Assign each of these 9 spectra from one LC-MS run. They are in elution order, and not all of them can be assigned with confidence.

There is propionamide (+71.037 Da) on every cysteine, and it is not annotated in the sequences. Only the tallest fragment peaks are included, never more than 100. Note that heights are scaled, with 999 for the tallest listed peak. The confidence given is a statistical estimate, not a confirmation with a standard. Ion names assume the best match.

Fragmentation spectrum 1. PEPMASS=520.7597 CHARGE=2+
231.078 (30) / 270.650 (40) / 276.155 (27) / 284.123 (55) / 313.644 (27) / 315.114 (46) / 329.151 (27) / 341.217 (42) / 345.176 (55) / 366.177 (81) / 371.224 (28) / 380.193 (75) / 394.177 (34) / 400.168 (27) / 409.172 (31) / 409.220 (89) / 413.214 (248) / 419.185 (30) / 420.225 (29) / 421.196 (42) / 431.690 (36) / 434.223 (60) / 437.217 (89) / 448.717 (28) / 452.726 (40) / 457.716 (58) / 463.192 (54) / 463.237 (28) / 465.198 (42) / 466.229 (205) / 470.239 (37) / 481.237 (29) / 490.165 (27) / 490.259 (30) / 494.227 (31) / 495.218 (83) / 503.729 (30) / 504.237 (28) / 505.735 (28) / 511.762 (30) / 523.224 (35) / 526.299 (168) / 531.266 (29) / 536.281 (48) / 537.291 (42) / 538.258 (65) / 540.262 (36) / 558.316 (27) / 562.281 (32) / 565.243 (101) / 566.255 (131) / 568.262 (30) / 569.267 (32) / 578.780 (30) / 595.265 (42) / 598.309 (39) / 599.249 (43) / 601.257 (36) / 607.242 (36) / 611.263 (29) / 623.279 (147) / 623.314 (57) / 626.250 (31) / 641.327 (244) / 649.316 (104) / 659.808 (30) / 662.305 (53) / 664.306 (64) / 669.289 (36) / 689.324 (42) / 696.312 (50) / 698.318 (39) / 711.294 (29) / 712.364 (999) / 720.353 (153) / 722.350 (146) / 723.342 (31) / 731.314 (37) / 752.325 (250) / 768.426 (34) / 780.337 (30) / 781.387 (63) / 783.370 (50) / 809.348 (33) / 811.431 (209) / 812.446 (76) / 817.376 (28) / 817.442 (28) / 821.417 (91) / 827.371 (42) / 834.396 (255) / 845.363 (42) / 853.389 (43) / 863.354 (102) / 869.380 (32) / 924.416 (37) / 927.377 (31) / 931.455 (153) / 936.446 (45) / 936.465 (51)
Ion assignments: y2 = 276.155, y3 = 413.214, y4 = 526.299, y5 = 641.327, y6 = 712.364, y7 = 811.431, y8^2 = 463.237, y5-H2O = 623.314, b6-NH3 = 611.263, int. DLH = 366.177, int. LHE = 380.193, int. ADLH = 437.217, int. DLHE = 495.218
Suggested sequence: DNVADLHEK
Confidence: very high, 99%
Chemical formula: C43H69N13O17
Monoisotopic mass: 1039.4934 Da
Precursor mass error: +11.0 ppm
Backbone bonds with an ion: 7 of 8
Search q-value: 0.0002
Precursor neutral mass: 1039.505 Da

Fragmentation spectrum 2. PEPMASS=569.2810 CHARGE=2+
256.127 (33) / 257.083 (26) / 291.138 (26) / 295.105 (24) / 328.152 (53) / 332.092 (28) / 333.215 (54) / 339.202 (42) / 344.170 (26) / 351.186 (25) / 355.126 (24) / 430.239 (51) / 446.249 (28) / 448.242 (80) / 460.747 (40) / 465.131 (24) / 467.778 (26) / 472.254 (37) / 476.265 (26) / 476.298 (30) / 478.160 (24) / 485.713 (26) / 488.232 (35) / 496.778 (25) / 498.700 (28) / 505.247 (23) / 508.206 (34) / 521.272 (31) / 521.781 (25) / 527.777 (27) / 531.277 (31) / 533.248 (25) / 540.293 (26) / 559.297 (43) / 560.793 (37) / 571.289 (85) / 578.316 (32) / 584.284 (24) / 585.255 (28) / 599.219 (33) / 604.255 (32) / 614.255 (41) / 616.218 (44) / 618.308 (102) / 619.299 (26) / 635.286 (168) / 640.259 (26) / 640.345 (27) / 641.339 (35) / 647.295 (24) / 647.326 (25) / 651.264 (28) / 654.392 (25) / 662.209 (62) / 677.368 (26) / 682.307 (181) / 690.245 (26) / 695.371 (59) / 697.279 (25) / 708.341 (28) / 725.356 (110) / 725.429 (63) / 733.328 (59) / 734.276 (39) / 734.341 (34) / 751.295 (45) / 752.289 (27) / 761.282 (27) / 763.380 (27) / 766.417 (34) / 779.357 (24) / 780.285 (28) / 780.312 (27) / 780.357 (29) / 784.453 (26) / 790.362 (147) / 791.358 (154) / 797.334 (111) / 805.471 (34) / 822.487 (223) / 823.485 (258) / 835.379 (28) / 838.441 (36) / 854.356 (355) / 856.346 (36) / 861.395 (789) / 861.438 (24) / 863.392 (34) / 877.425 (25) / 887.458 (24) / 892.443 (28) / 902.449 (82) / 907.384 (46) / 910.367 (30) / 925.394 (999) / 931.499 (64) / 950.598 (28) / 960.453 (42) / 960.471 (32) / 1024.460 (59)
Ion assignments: y3 = 333.215, y4 = 448.242, y6 = 682.307, y7 = 797.334, y8 = 854.356, y9 = 925.394, y10 = 1024.460, y5-CH4SO = 531.277, y6-CH4SO = 618.308, y7-NH3 = 780.312, y8-CH4SO = 790.362, y9-CH4SO = 861.395, y9-H2O = 907.384, int. DSM[+15.9949]D = 465.131
Suggested sequence: LVAGDSM[+15.9949]DSVK
Confidence: very high, 99%
Chemical formula: C46H80N12O19S
Monoisotopic mass: 1136.5383 Da
Precursor mass error: +8.0 ppm
Backbone bonds with an ion: 7 of 10
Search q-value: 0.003
Precursor neutral mass: 1136.547 Da

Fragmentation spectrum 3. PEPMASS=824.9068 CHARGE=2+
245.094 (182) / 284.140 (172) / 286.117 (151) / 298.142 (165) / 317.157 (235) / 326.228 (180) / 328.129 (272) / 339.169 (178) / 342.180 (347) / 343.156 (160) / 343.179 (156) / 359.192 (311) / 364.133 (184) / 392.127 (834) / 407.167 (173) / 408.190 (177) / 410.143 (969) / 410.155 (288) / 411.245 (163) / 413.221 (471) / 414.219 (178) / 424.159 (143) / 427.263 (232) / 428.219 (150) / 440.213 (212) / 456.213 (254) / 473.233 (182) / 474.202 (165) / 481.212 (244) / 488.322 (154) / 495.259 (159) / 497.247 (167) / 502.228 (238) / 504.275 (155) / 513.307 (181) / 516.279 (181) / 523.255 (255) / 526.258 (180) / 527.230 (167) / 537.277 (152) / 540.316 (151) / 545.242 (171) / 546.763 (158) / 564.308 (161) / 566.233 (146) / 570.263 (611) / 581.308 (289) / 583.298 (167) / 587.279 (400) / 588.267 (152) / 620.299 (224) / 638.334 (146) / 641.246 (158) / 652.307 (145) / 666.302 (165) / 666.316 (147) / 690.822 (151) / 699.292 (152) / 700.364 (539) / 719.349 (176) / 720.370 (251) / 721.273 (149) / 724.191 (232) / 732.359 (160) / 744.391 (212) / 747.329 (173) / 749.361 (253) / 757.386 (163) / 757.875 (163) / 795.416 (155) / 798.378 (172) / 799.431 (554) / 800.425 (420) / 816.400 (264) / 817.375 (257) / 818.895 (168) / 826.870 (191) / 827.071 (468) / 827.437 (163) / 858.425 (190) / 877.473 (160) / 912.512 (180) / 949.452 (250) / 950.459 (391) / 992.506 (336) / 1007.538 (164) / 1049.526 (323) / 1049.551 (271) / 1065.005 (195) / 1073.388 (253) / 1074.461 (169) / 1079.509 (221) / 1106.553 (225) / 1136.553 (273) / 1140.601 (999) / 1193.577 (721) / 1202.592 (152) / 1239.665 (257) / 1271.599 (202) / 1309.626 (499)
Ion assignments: y3 = 359.192, y4 = 473.233, y5 = 587.279, y6 = 700.364, y7 = 799.431, y8 = 912.512, y11 = 1140.601, y12 = 1239.665, b3 = 410.143, b5 = 566.233, b9 = 949.452, y4-NH3 = 456.213, y5-NH3 = 570.263, y14-H2O^2 = 720.370, b3-H2O = 392.127, prec-NH3^2 = 816.400, int. INN = 342.180
Suggested sequence: [+27.9949]-YSMVGGNLVINNPDK
Confidence: high, 85%
Chemical formula: C71H113N19O24S
Monoisotopic mass: 1647.7927 Da
Precursor mass error: +3.9 ppm
Backbone bonds with an ion: 9 of 14
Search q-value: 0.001
Precursor neutral mass: 1647.799 Da

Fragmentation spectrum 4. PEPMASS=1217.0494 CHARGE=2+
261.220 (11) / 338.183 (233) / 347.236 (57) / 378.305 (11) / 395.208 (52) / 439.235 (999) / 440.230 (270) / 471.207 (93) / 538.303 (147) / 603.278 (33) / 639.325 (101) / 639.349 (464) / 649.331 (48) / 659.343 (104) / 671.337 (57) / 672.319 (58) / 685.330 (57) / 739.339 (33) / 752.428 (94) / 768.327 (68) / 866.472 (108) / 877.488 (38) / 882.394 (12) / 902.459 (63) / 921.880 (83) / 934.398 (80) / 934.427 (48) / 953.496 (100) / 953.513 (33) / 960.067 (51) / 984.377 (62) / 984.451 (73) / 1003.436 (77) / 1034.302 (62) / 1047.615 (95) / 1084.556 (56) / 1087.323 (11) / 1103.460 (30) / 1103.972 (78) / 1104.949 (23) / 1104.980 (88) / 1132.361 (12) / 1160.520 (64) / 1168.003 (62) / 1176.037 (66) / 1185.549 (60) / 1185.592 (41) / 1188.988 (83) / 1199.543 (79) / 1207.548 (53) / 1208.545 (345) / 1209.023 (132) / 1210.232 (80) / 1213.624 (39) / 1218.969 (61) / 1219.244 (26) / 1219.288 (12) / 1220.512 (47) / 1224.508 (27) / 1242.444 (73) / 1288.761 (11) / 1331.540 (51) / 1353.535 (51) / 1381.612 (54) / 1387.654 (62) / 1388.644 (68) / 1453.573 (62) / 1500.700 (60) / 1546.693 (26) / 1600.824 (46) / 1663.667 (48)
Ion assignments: y2 = 338.183, y3 = 439.235, y4 = 538.303, y5 = 639.349, y6 = 752.428, y7 = 866.472, y8 = 953.513, y9 = 1084.556, y12 = 1500.700, y16^2 = 1003.436, y18^2 = 1103.460, b6 = 671.337, b10 = 1220.512, y11-NH3^2 = 685.330, b11-NH3 = 1331.540, b14-NH3 = 1663.667, prec-H2O^2 = 1207.548
Suggested sequence: LIEAEDNM[+15.9949]NCQMSNITVTYR picked at isotope +1
Confidence: moderate, 70%
Also possible: LIEAEDN[+0.9840]M[+15.9949]NCQMSNITVTYR, very low, 10%; LIEAEDNM[+15.9949]NCQ[+0.9840]MSNITVTYR, very low, 10%
Precursor neutral mass: 2432.084 Da (M+1 peak)

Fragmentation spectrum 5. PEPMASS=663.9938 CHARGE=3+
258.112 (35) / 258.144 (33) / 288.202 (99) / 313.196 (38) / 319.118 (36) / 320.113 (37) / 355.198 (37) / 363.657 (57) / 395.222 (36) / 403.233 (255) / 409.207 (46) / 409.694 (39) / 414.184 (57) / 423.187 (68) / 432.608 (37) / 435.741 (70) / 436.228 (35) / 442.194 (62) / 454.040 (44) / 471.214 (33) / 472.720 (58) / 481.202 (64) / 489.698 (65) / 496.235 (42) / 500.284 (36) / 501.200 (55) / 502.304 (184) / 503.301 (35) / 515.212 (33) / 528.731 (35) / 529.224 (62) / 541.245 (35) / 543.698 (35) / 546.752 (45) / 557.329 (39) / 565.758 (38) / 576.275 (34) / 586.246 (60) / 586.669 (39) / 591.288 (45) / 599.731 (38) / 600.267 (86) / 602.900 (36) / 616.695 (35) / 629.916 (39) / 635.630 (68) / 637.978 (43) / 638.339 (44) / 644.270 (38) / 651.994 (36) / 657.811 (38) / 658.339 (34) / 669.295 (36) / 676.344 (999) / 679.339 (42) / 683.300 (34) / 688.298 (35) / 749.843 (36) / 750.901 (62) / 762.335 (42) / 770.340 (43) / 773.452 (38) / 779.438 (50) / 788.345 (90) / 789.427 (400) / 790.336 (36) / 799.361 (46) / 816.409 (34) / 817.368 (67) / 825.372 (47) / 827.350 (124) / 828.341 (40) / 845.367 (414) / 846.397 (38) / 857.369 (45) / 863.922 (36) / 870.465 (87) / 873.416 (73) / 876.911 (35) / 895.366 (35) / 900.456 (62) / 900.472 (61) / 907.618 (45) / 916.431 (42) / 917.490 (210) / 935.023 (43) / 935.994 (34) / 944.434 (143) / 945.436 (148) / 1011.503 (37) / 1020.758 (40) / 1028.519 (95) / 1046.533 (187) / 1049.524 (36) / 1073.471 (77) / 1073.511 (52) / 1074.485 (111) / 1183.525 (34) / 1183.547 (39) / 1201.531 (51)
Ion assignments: y2 = 288.202, y3 = 403.233, y4 = 502.304, y5 = 676.344, y6 = 789.427, y6^2 = 395.222, y7 = 917.490, y8 = 1046.533, b5 = 529.224, b6 = 586.246, b8 = 788.345, b9 = 845.367, b10 = 944.434, b11 = 1073.471, b12 = 1201.531, y5-H2O = 658.339, y7-NH3 = 900.456, y8-H2O = 1028.519, b7-H2O = 669.295, b8-H2O = 770.340, b9-H2O = 827.350, b9-NH3 = 828.341, b12-H2O = 1183.525, a9 = 817.368, int. TGV = 258.144, int. PQTN[+0.9840] = 442.194, int. PQTN[+0.9840]GT = 600.267, b10+i = 945.436
Suggested sequence: SPQTN[+0.9840]GTTGVEQICVDIR
Confidence: high, 95%
Chemical formula: C81H136N24O32S
Monoisotopic mass: 1988.9473 Da
Precursor mass error: +6.1 ppm
Backbone bonds with an ion: 11 of 17
Precursor neutral mass: 1988.960 Da

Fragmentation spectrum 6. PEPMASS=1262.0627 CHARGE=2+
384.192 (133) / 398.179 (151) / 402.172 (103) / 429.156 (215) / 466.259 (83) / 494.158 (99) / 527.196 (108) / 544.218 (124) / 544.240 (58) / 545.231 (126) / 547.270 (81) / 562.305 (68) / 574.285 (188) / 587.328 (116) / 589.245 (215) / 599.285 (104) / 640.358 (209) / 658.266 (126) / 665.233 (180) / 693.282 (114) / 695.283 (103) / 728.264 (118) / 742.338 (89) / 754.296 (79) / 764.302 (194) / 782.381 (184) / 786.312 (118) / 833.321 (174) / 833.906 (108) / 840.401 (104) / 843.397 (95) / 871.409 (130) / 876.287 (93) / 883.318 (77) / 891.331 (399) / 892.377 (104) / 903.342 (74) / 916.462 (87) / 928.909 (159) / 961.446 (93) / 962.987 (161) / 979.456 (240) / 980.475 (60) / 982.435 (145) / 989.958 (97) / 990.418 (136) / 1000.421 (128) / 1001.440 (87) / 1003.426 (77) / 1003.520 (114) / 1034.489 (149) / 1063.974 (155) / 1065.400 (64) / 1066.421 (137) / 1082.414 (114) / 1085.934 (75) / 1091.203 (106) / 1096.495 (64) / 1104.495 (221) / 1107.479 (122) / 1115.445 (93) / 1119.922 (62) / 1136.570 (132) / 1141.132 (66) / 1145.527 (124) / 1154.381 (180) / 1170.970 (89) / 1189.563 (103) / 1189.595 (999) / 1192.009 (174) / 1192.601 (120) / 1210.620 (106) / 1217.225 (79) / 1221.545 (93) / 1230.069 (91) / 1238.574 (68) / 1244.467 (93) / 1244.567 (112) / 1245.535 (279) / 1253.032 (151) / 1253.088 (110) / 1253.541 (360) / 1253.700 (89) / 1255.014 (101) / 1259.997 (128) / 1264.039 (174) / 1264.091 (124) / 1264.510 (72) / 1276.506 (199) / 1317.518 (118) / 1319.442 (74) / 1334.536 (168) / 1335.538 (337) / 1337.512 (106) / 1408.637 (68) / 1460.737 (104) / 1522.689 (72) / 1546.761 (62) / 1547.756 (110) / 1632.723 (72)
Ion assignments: y9 = 979.456, y11 = 1189.595, y19^2 = 989.958, b3 = 398.179, b4 = 545.231, b7 = 891.331, b9 = 1065.400, b12 = 1334.536, y9-H2O = 961.446, b12-NH3 = 1317.518, prec-NH3^2 = 1253.541
Suggested sequence: YAYFN[+0.9840]GCSSPTAPLSPMSPP[+15.9949]GYK
Confidence: very low, 35%
Also possible: YAYFN[+0.9840]GCSSPTAPLSPM[+15.9949]SPPGYK, very low, 15%
These differ only in where the modification sits.
Precursor neutral mass: 2522.111 Da

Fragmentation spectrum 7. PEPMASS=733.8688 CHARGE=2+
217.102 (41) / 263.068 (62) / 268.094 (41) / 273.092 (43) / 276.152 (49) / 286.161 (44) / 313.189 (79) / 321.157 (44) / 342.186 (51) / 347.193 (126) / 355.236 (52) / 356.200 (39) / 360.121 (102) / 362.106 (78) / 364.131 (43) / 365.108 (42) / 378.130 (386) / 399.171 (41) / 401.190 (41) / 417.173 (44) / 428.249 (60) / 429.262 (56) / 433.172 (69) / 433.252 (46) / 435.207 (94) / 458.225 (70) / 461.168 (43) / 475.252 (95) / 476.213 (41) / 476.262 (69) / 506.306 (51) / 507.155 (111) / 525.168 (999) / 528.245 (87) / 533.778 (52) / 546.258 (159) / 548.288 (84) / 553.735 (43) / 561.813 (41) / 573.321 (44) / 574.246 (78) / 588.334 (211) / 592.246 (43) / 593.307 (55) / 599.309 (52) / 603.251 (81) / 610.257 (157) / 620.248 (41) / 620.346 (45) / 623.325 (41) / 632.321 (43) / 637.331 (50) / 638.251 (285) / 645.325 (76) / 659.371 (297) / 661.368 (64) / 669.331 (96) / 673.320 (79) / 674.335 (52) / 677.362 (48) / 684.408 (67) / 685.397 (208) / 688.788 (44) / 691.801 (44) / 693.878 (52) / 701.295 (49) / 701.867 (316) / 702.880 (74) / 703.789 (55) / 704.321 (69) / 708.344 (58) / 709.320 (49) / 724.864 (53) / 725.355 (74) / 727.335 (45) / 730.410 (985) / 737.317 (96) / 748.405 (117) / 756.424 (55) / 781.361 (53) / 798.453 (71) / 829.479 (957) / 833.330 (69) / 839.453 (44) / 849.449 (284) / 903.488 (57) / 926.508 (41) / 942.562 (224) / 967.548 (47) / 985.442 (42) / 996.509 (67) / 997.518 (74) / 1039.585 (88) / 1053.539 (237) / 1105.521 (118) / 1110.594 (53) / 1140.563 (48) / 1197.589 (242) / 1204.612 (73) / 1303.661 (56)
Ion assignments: y3 = 347.193, y4 = 475.252, y5 = 588.334, y6 = 659.371, y7 = 730.410, y8 = 829.479, y9 = 942.562, b4 = 525.168, b5 = 638.251, b6 = 737.317, y4-NH3 = 458.225, b4-H2O = 507.155, a5 = 610.257, a6 = 709.320, prec-H2O^2 = 724.864, prec-NH3^2 = 725.355, int. AIQ = 313.189, int. IVAA = 355.236
Suggested sequence: [+27.9949]-YSDMIVAAIQAEK
Confidence: low, 40%
Also possible: YS[+27.9949]DMIVAAIQAEK, very low, 35%
These differ only in where the modification sits.
Precursor neutral mass: 1465.723 Da

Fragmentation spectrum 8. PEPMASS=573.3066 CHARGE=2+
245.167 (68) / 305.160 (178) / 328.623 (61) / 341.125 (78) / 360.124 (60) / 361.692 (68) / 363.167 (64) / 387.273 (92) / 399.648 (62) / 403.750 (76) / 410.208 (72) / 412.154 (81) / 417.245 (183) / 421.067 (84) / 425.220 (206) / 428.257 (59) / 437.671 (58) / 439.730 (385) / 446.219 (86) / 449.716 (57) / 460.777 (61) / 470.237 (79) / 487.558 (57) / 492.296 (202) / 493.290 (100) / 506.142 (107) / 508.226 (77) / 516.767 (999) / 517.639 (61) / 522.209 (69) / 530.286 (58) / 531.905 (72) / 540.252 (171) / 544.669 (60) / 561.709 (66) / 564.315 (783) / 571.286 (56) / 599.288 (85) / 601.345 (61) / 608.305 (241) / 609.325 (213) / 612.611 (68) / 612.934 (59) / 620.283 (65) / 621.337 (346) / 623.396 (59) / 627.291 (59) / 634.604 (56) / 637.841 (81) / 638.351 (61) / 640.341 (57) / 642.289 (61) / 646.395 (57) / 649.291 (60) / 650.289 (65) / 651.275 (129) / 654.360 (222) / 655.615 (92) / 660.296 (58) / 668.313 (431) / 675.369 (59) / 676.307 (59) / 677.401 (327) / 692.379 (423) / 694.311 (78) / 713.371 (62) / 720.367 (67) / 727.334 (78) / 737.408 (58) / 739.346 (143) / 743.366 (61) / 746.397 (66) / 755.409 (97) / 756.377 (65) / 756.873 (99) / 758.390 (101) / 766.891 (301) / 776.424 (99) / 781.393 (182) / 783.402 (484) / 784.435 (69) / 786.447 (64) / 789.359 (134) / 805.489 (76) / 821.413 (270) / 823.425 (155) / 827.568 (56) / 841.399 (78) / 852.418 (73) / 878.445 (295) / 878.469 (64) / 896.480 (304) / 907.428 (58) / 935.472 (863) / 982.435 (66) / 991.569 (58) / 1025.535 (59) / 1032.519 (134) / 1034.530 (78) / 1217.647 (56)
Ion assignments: y3 = 425.220, y4 = 540.252, y5 = 668.313, y6 = 781.393, y7 = 878.445, y7^2 = 439.730, y8 = 935.472, y9 = 1032.519, y9^2 = 516.767, b8 = 852.418, y5-H2O = 650.289, y5-NH3 = 651.275, int. PGPLQD = 608.305
Suggested sequence: LPGPLQDMFK
Confidence: very high, 99%
Chemical formula: C53H84N12O14S
Monoisotopic mass: 1144.5951 Da
Precursor mass error: +3.1 ppm
Backbone bonds with an ion: 8 of 9
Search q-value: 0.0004
Precursor neutral mass: 1144.599 Da

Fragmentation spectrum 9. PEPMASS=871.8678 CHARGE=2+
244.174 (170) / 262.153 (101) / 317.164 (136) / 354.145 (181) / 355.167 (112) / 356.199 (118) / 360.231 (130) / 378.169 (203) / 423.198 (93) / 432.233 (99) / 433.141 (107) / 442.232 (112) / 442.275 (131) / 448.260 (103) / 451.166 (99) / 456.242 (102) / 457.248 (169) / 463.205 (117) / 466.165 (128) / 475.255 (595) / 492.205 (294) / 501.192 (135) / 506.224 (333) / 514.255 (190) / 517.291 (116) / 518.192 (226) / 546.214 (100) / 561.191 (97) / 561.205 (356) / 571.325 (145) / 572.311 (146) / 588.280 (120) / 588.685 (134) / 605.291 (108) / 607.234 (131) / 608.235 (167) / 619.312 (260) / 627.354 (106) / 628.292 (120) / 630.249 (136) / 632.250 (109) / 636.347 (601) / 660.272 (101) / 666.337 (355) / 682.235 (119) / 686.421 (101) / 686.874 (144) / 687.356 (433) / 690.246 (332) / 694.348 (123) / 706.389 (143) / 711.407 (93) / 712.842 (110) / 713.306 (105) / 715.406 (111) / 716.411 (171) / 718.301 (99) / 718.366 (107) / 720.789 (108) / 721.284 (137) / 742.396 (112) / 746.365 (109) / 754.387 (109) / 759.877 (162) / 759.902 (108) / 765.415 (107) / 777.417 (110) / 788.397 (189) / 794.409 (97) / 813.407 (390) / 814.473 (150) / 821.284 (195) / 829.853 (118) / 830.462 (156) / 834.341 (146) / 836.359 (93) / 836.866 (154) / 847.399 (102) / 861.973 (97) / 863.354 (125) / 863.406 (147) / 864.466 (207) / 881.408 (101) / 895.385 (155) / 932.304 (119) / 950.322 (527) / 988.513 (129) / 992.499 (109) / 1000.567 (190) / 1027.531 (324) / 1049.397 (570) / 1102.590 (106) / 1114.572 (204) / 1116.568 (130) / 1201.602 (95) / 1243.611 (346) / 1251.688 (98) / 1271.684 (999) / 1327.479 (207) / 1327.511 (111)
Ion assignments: y6 = 694.348, b3 = 433.141, b4 = 561.191, b5 = 690.246, b6 = 821.284, b7 = 950.322, b8 = 1049.397, b10 = 1327.479, y5-NH3 = 514.255, b7-H2O = 932.304, prec-NH3^2 = 863.354
Suggested sequence: CEEQEMEVYDLNIG
Confidence: high, 90%
Chemical formula: C72H111N17O29S2
Monoisotopic mass: 1741.7175 Da
Precursor mass error: +2.0 ppm
Backbone bonds with an ion: 7 of 13
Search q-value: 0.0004
Precursor neutral mass: 1741.721 Da

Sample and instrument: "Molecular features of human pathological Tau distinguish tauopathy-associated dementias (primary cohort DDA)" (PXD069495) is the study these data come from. The sample material stems from Homo sapiens. Conditions of this sample: material: cerebral cortex; clinical group: Alzheimer disease; extract: sarkosyl-insoluble fraction. Digest: trypsin. Mass spectrometer: timsTOF Pro.